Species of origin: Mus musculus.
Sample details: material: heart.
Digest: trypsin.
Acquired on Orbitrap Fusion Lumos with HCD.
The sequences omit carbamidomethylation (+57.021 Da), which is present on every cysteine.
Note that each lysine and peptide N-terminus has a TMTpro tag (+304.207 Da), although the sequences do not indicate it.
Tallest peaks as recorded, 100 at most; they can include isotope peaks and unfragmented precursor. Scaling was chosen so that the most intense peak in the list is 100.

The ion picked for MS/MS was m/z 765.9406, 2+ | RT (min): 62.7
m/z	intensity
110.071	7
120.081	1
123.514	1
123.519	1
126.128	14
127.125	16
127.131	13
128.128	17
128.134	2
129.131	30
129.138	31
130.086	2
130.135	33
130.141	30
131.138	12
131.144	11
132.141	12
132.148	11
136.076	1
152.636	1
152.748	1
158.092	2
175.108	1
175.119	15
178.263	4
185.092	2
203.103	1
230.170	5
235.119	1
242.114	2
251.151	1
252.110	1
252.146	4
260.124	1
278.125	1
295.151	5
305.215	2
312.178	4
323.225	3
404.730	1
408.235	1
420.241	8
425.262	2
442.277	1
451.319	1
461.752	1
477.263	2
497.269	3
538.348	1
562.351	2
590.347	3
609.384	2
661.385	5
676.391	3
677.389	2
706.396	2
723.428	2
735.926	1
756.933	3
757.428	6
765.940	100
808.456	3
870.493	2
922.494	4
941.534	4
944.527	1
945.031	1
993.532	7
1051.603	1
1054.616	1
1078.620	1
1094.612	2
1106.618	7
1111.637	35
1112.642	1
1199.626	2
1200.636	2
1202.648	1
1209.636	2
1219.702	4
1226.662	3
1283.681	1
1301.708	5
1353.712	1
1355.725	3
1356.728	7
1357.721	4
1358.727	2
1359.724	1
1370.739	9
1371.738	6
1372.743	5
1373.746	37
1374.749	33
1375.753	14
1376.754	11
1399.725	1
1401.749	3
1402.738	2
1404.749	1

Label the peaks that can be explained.
Imm-H at 110.071 | Imm-F at 120.081 | reporter at 126.128 | reporter at 127.125 | reporter at 127.131 | reporter at 128.128 | reporter at 128.134 | reporter at 129.131 | reporter at 129.138 | reporter at 130.135 | reporter at 130.141 | reporter at 131.138 | reporter at 131.144 | reporter at 132.141 | reporter at 132.148 | y1-NH3 at 158.092 | y1 at 175.119 | int IH at 251.151 | y2-NH3 at 295.151 | tag ion at 305.215 | y2 at 312.178 | y3-NH3 at 408.235 | b1 at 420.241 | y3 at 425.262 | b2 at 477.263 | y4 at 538.348 | a3 at 562.351 | b3 at 590.347 | y5 at 609.384 | b4 at 661.385 | y6-NH3 at 706.396 | y6 at 723.428 | parent-H2O++ at 756.933 | parent-NH3++ at 757.428 | parent++ at 765.940 | b5 at 808.456 | y7 at 870.493 | b6 at 922.494 | y8 at 941.534 | b7 at 993.532 | y9 at 1054.616 | a8 at 1078.620 | y10-NH3 at 1094.612 | b8 at 1106.618 | y10 at 1111.637 | y10 isotope at 1112.642 | b9 at 1219.702

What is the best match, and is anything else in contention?
DGLAFNALIHR
Chance of being right: 99%

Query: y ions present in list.
y1, y2, y3, y4, y5, y6, y7, y8, y9 and y10.